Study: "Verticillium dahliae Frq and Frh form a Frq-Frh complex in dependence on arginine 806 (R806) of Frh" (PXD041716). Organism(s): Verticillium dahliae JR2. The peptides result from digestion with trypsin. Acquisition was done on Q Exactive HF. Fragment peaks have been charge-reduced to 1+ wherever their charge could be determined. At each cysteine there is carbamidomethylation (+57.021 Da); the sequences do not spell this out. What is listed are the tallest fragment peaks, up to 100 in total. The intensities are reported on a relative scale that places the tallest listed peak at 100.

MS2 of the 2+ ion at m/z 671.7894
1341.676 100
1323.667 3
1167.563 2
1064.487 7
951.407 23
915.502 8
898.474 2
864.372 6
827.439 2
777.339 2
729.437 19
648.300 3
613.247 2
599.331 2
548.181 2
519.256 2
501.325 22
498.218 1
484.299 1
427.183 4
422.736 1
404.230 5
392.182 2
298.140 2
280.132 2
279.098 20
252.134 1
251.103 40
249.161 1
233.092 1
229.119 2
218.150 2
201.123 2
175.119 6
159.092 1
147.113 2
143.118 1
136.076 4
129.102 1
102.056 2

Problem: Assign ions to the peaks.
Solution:
ion	m/z
y1	147.11
y2	218.15
y3	404.23
y4	519.26
y5	648.30
y6	777.34
y7	864.37
y8	951.41
y9	1064.49
b2	279.10
b3	392.18
y1-H2O	129.10
y2-NH3	201.12
a2	251.10
immonium E	102.06
immonium Y	136.08
immonium W	159.09

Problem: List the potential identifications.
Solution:
1) DYISSEEDWAK	0.90

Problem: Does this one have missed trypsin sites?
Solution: It has none.